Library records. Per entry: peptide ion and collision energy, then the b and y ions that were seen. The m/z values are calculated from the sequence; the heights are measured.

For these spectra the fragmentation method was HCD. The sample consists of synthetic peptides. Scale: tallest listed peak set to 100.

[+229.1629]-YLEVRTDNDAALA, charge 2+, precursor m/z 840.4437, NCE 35
203.139 <11> <y2>
496.292 <1> <b6^2+>
553.806 <46> <b7^2+>
610.827 <5> <b8^2+>
668.341 <100> <b9^2+>
703.859 <36> <b10^2+>
734.429 <11> <b4>
739.378 <49> <b11^2+>
795.920 <17> <b12^2+>
946.459 <4> <y9>
1106.604 <2> <b7>
1335.674 <5> <b9>
1406.711 <3> <b10>
1477.748 <4> <b11>

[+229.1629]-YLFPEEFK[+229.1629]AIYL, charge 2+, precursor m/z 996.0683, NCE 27
393.234 <20> <b1>
506.318 <40> <b2>
653.386 <80> <b3>
792.447 <20> <b9^2+>
848.989 <100> <b10^2+>
930.521 <60> <b11^2+>
1338.751 <40> <y9>

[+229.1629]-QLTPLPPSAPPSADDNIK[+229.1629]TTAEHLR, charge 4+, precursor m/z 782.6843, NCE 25
572.361 <4> <b3>
665.355 <15> <y16^3+>
782.747 <100> <y20^3+>
949.003 <4> <y15^2+>
997.529 <19> <y16^2+>
1076.563 <2> <y18^2+>
1125.090 <15> <y19^2+>
1134.672 <4> <b9>
1173.616 <4> <y20^2+>

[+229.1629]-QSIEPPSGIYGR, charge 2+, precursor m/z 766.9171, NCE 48
175.119 <61> <y1>
232.140 <14> <y2>
358.229 <73> <b1>
395.204 <13> <y3>
445.261 <100> <b2>
508.288 <5> <y4>
558.345 <35> <b3>
565.309 <6> <y5>
652.341 <7> <y6>
687.387 <55> <b4>
749.394 <9> <y7>
784.440 <6> <b5>
846.447 <45> <y8>

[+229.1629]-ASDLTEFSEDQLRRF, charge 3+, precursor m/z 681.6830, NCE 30
360.219 <100> <y5^2+>
417.733 <14> <y6^2+>
503.266 <43> <b3>
599.304 <29> <y9^2+>
616.350 <14> <b4>
717.398 <14> <b5>
770.891 <29> <y12^2+>
846.441 <43> <b6>

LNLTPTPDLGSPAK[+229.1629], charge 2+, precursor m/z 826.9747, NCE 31
228.134 <34> <b2>
341.218 <14> <b3>
376.276 <12> <y1>
442.266 <13> <b4>
507.295 <41> <y8^2+>
544.366 <41> <y3>
557.819 <4> <y9^2+>
606.345 <19> <y10^2+>
631.398 <10> <y4>
640.366 <5> <b6>
656.869 <17> <y11^2+>
688.419 <31> <y5>
801.503 <21> <y6>
1013.583 <70> <y8>
1114.631 <6> <y9>
1211.683 <100> <y10>
1312.731 <10> <y11>

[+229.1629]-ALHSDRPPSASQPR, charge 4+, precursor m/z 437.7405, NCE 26
175.119 <2> <y1>
272.172 <8> <y2>
276.179 <21> <b3^2+>
301.207 <7> <b1>
319.695 <3> <b4^2+>
336.193 <2> <b7^3+>
377.208 <1> <b5^2+>
397.554 <4> <b9^3+>
400.230 <2> <y3>
414.291 <41> <b2>
420.222 <4> <y8^2+>
421.233 <3> <b10^3+>
445.557 <10> <y12^3+>
450.244 <3> <b11^3+>
455.259 <2> <b6^2+>
487.262 <10> <y4>
492.930 <1> <b12^3+>
498.273 <7> <y9^2+>
551.350 <1> <b3>
555.786 <13> <y10^2+>
558.299 <4> <y5>
595.828 <4> <b9^2+>
599.302 <100> <y11^2+>
631.346 <4> <b10^2+>
645.331 <2> <y6>
667.832 <4> <y12^2+>
674.862 <3> <b11^2+>
738.891 <1> <b12^2+>
839.437 <4> <y8>

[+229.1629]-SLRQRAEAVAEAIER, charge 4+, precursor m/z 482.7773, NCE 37
175.119 <82> <y1>
209.126 <3> <y3^2+>
290.854 <9> <b5^3+>
293.697 <9> <b3^2+>
304.162 <35> <y2>
314.533 <3> <b6^3+>
357.547 <76> <b7^3+>
381.226 <47> <b8^3+>
414.249 <38> <b9^3+>
417.246 <44> <y3>
437.928 <32> <b10^3+>
480.942 <74> <b11^3+>
488.283 <100> <y4>
504.621 <41> <b12^3+>
535.817 <29> <b7^2+>
542.316 <6> <b13^3+>
571.336 <26> <b8^2+>
585.330 <9> <b14^3+>
617.325 <53> <y5>
620.870 <21> <b9^2+>
656.388 <15> <b10^2+>
671.857 <6> <y12^2+>
688.362 <50> <y6>
720.910 <35> <b11^2+>
756.428 <24> <b12^2+>
787.431 <6> <y7>
858.468 <9> <y8>

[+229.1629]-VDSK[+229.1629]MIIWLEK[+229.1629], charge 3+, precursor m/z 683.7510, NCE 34
376.276 <44> <y1>
444.266 <33> <b2>
444.781 <11> <b4^2+>
505.318 <67> <y2>
510.302 <33> <b5^2+>
566.844 <89> <b6^2+>
618.402 <67> <y3>
623.386 <100> <b7^2+>
716.425 <44> <b8^2+>
772.967 <22> <b9^2+>
803.494 <33> <y9^2+>
804.482 <44> <y4>
861.007 <11> <y10^2+>
917.566 <22> <y5>

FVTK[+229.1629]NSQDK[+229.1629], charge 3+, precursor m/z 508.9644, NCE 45
246.155 <2> <y2^2+>
247.144 <16> <b2>
376.276 <100> <y1>
491.303 <50> <y2>
589.351 <6> <y6^2+>
619.361 <21> <y3>
639.875 <8> <y7^2+>
705.450 <2> <b4>
706.393 <15> <y4>
819.493 <2> <b5>
820.436 <9> <y5>

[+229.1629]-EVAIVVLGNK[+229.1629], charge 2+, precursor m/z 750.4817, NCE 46
359.213 <84> <b1>
376.276 <14> <y1>
458.281 <59> <b2>
490.319 <7> <y2>
529.318 <100> <b3>
547.340 <19> <y3>
642.402 <50> <b4>
660.424 <13> <y4>
741.471 <24> <b5>
759.493 <7> <y5>
840.539 <6> <b6>
858.561 <3> <y6>

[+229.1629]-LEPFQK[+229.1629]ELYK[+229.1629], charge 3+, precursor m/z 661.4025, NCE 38
343.254 <59> <b1>
376.276 <46> <y1>
472.297 <100> <b2>
539.339 <35> <y2>
569.350 <7> <b3>
569.865 <13> <y5^2+>
601.371 <11> <b6^2+>
633.895 <11> <y6^2+>
652.423 <29> <y3>
665.892 <31> <b7^2+>
707.429 <6> <y7^2+>
716.418 <8> <b4>
722.434 <14> <b8^2+>
755.955 <90> <y8^2+>
781.466 <18> <y4>
803.966 <9> <b9^2+>
820.477 <22> <y9^2+>
844.477 <6> <b5>
1138.724 <3> <y5>

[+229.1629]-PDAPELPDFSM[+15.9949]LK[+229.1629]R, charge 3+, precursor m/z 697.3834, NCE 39
175.119 <12> <y1>
266.692 <2> <y2^2+>
323.234 <3> <y3^2+>
442.250 <47> <b2>
513.287 <22> <b3>
513.802 <11> <y6^2+>
610.340 <1> <b4>
619.842 <2> <y8^2+>
676.384 <100> <y9^2+>
739.382 <19> <b5>
789.432 <2> <y11^2+>
824.950 <2> <y12^2+>
852.466 <11> <b6>
1064.546 <8> <b8>
1238.677 <1> <y8>